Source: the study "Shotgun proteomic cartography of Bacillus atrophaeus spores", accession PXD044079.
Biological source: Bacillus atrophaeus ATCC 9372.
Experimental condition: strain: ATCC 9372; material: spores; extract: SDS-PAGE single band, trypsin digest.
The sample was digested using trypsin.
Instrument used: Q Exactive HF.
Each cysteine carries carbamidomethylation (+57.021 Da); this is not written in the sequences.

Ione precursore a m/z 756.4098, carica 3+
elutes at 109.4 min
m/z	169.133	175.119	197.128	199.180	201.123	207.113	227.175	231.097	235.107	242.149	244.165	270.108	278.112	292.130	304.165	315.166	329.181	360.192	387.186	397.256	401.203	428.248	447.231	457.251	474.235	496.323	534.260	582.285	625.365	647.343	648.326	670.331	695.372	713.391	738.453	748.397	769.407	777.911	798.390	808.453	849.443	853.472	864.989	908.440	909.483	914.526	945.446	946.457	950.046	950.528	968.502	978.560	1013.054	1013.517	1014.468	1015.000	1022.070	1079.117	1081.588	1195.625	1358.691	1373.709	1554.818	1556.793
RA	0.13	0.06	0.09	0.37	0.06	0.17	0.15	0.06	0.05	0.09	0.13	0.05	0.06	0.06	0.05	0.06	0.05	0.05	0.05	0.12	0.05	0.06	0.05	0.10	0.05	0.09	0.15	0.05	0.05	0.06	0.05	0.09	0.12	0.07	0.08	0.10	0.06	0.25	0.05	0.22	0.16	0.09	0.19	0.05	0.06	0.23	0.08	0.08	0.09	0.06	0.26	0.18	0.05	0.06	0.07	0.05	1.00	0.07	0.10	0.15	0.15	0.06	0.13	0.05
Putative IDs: {"IGTEVGGVPVYNLDDLEVHIK": "90%"}
Modifications: none; Molecular formula: C102H163N25O33; Precursor error: +10.2 ppm; Share of listed intensity explained: 28%; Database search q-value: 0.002; From protein: Redox-sensing transcriptional repressor Rex (rex, A0ABM5LTB1); Location: 124-144; Taxon: Bacillus atrophaeus; Neutral mass: 2266.208 Da
Fragment ions: y8 (968.502); y13(2+) (777.911); y11 (1358.691); y10 (1195.625); y13 (1554.818); a3 (244.165); b8-H2O (695.372); y3 (397.256); y9 (1081.588); y4 (496.323); y7 (853.472); y6 (738.453); b8 (713.391); y13-NH3(2+) (769.407); internal-PVY (360.192); internal-PVYN (474.235); y5 (625.365); b4 (401.203); internal-GTEV (387.186)